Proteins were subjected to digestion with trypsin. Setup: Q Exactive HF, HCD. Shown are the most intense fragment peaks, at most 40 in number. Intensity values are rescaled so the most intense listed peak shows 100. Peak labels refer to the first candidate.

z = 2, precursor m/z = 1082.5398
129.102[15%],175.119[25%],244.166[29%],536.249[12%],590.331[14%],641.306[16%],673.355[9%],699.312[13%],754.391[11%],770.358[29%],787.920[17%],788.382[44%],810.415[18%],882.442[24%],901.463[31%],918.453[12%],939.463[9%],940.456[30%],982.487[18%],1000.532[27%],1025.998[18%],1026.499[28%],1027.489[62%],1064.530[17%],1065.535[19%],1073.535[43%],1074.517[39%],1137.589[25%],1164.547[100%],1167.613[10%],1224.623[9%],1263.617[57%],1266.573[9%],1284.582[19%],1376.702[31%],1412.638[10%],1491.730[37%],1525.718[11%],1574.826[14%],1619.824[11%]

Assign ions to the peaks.
175.119 -> y1 +R | 536.249 -> y4 +TME | 699.312 -> y5 +Y | 770.358 -> y6 +A | 940.456 -> y8 +GL | 1027.489 -> y9 +S | 1164.547 -> y10 +H | 1263.617 -> y11 +V | 1376.702 -> y12 +I | 1491.730 -> y13 +D | 1619.824 -> y14 +K | 810.415 -> y14++ | 918.453 -> y16++ +SE | 982.487 -> y18++ +GA | 1025.998 -> y19++ +S | 673.355 -> b7 | 788.382 -> b8 +D | 901.463 -> b9 +I | 1000.532 -> b10 +V | 1137.589 -> b11 +H | 1224.623 -> b12 +S | 1073.535 -> prec-H2O++ | 1026.499 -> y19++ 13C

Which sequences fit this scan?
ISGASEKDIVHSGLAYTMER (confident)

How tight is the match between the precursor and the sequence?
Theoretical m/z 1082.5388; mass error +0.9 ppm.

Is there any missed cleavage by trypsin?
Yes, 1; the enzyme did not cut after K7.

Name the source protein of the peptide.
Glutamate dehydrogenase 1, mitochondrial (GLUD1, P00367), residues 497 to 516.